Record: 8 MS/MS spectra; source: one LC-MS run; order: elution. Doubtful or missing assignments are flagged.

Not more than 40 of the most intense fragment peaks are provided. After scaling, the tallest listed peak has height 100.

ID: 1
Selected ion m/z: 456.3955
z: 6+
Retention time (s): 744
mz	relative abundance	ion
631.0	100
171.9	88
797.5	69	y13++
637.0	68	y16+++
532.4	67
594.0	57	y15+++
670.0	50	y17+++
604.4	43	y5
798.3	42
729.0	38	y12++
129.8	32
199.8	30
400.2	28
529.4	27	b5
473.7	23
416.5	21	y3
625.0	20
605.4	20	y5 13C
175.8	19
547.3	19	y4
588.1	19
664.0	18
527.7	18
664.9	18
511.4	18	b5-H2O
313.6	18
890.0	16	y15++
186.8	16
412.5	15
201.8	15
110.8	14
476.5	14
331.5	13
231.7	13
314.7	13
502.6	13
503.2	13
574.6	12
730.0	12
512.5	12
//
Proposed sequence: VVDNTVVVEGKHEEREDGHGMIQR (99%)

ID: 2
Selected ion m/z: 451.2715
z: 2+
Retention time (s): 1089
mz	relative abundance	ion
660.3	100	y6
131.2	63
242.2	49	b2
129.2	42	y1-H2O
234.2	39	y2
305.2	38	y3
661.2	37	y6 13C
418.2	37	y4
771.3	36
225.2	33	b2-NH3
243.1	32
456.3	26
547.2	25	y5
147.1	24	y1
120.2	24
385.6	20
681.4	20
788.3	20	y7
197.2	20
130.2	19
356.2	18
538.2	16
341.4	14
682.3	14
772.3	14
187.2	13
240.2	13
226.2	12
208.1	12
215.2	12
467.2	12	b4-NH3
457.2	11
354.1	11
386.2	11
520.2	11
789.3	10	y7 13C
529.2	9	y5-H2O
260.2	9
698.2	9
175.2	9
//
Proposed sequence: LQLELASK (90%)

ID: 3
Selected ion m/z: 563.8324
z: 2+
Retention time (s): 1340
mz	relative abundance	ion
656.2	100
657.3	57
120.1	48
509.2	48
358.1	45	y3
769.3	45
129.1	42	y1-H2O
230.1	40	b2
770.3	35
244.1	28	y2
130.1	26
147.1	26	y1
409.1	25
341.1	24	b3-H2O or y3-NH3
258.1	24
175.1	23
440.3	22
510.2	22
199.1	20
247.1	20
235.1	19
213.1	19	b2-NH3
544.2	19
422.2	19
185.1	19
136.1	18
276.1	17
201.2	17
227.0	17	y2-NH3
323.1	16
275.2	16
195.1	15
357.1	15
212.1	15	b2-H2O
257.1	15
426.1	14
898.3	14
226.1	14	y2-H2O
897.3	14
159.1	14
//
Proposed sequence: TKEKPKGNPK (80%)

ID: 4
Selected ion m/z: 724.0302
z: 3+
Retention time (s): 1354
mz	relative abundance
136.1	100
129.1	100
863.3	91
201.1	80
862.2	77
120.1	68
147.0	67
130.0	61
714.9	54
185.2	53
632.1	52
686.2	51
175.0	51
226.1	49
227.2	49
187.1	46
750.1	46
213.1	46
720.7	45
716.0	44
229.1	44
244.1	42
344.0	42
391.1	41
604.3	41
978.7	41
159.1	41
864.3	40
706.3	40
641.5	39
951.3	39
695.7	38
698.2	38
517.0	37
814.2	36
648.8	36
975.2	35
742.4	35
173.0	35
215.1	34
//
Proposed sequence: no confident match

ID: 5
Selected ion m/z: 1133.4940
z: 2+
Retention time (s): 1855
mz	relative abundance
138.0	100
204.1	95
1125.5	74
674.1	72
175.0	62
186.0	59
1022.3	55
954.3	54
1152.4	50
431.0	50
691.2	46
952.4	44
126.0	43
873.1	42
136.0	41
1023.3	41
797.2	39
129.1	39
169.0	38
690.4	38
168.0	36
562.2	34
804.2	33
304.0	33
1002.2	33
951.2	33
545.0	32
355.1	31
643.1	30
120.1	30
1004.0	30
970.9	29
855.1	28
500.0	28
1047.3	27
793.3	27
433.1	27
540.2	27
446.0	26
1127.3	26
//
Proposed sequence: unassigned

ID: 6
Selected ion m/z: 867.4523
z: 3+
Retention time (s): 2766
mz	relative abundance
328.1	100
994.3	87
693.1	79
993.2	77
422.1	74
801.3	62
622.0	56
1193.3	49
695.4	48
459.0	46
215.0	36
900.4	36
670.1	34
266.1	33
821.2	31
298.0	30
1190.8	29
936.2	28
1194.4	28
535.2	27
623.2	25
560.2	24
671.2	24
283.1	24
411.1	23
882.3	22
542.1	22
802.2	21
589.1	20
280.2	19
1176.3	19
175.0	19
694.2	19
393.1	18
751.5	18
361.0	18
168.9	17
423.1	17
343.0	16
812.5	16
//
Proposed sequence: not identified

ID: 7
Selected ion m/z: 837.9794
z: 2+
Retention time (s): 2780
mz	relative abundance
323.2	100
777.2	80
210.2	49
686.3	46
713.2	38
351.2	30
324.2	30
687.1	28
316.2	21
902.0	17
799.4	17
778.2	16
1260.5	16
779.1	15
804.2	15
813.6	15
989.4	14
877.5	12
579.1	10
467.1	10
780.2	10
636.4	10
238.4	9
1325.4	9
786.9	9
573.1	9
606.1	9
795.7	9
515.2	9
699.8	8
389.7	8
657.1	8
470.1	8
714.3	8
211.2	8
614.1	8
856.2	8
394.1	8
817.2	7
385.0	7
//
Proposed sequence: unidentified

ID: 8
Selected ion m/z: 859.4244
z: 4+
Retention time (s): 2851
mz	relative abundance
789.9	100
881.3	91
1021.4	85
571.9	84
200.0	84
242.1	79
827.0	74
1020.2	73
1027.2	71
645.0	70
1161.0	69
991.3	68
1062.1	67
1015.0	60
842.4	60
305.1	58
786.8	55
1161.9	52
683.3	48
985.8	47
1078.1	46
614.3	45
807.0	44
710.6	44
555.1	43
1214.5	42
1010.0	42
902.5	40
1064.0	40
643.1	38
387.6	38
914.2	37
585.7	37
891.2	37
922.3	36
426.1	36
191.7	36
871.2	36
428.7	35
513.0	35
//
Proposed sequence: not identified

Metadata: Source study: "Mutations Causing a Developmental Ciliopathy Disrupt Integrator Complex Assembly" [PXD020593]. Species in the dataset: Drosophila melanogaster and Homo sapiens. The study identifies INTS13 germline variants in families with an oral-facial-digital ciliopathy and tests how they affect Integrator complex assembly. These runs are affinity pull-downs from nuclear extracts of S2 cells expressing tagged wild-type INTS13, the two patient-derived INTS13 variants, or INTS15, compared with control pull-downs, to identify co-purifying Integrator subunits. Conditions of this sample: strain: S2. The digest was prepared with trypsin. Run on Orbitrap Fusion. Fragments were measured at unit resolution, so match them within 0.5 m/z.